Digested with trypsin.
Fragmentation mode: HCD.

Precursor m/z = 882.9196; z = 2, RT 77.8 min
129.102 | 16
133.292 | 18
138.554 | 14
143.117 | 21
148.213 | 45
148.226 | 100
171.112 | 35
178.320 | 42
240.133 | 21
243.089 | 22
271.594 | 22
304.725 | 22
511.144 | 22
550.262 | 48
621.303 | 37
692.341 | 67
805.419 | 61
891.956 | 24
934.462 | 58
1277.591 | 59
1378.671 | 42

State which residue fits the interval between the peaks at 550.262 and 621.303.
The step is 71.041; alanine (A) has residue mass 71.037 and matches it.

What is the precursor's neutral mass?
A neutral mass of 1763.825 Da follows from (m/z − 1.00728) × 2.

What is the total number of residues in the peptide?
16 amino acid residues.

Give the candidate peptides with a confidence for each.
* AVSETDDLELAALM(+15.99)DR [99%]

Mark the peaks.
143.117	a2
171.112	b2
240.133	b3-H2O
550.262	y4
621.303	y5
692.341	y6
805.419	y7
934.462	y8
1277.591	y11
1378.671	y12

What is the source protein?
Eukaryotic translation initiation factor 2 subunit alpha (Rt10032_c07g3332, A0A511KHB3, Rhodotorula toruloides), residues 266 to 281 (other genes whose proteins hold it: 2).

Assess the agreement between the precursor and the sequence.
The deviation from the calculated m/z of 882.9196 is -0.1 ppm.

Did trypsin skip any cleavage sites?
Zero.

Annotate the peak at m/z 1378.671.
m/z 1378.671 is assigned as y12, that is, the last 12 residues (TDDLELAALMDR), charge 1+.